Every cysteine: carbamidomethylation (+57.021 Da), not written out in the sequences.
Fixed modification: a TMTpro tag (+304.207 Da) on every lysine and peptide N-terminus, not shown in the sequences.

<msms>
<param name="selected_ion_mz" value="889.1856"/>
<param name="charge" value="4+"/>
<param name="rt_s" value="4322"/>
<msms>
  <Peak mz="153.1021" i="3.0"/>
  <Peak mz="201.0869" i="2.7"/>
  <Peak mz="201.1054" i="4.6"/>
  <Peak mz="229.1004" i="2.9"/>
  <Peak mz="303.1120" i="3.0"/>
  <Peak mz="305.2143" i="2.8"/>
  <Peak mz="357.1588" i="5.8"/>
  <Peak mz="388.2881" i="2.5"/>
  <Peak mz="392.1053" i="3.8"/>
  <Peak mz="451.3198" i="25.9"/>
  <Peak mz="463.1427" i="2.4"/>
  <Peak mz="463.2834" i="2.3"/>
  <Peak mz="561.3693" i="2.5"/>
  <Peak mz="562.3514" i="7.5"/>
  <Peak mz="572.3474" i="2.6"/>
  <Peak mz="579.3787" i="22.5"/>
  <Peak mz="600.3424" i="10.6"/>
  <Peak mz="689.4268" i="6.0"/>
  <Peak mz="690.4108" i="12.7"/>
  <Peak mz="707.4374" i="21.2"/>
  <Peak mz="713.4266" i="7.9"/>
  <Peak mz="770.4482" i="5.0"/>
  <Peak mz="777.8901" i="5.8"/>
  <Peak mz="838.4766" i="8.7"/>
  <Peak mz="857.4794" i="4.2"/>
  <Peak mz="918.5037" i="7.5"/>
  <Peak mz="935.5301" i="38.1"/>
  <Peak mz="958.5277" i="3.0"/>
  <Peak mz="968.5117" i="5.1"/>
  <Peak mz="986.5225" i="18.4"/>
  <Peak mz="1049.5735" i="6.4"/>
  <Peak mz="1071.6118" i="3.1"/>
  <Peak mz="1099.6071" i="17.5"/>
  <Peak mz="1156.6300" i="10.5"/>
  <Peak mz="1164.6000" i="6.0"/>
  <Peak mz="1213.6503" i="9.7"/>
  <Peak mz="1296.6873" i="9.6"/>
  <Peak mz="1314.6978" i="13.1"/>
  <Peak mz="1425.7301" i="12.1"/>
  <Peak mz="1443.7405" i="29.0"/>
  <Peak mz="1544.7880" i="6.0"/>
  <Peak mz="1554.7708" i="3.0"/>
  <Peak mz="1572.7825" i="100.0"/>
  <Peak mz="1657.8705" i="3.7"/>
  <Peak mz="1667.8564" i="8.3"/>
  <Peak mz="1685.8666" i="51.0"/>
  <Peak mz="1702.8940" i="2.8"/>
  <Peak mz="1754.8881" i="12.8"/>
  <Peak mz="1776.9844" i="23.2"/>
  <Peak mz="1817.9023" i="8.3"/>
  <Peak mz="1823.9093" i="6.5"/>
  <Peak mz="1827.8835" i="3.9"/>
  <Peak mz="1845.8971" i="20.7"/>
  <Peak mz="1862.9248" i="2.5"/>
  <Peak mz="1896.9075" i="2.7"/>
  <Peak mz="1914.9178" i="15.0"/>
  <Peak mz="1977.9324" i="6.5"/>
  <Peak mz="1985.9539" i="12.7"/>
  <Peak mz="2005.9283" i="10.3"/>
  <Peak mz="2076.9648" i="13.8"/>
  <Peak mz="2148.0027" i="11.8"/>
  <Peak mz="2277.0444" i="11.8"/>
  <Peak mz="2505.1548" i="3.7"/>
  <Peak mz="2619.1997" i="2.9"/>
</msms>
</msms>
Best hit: ASHLGSELGGTEELCCAAELDNPMQQK - 0.99
Mods: only the fixed ones
Molecular formula: C135[13C]14H243N37[15N]4O52S3
Cleavages seen: 25 of 26
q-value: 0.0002
From protein: C2CD2-like (C2cd2l, F7EUW3)
Protein positions: 295-321
Residues the ladder does not order: A1-S2
Fragment assignments:
- 201.09: int(AE)
- 201.11: int(PM-CO)
- 229.10: int(PM)
- 303.11: int(CAA)
- 305.21: tag ion
- 357.16: int(PMQ)
- 392.11: int(CCA)
- 451.32: y1
- 463.14: int(CCAA)
- 463.28: b2
- 561.37: y2-H2O
- 562.35: y2-NH3
- 572.35: a3
- 579.38: y2
- 600.34: b3
- 689.43: y3-H2O
- 690.41: y3-NH3
- 707.44: y3
- 713.43: b4
- 770.45: b5
- 777.89: b13-H2O²⁺
- 838.48: y4
- 857.48: b6
- 918.50: y5-NH3
- 935.53: y5
- 958.53: a7
- 968.51: b7-H2O
- 986.52: b7
- 1049.57: y6
- 1071.61: a8
- 1099.61: b8
- 1156.63: b9
- 1164.60: y7
- 1213.65: b10
- 1296.69: b11-H2O
- 1314.70: b11
- 1425.73: b12-H2O
- 1443.74: b12
- 1544.79: a13
- 1554.77: b13-H2O
- 1572.78: b13
- 1657.87: a14
- 1667.86: b14-H2O
- 1685.87: b14
- 1817.90: a15
- 1827.88: b15-H2O
- 1845.90: b15
- 1977.93: a16
- 2005.93: b16
- 2076.96: b17
- 2148.00: b18
- 2277.04: b19
- 2505.15: b21
- 2619.20: b22

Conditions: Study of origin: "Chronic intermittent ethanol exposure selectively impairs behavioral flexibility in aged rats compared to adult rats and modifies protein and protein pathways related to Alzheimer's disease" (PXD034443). Sample source (organism): Rattus norvegicus. Experimental condition: material: hippocampus; time: young adult (8 weeks old at start); tmt mix: ethanol gavage and water gavage rats; fraction: 16. Proteins were cut into peptides with trypsin. Note that the instrument was Q Exactive HF.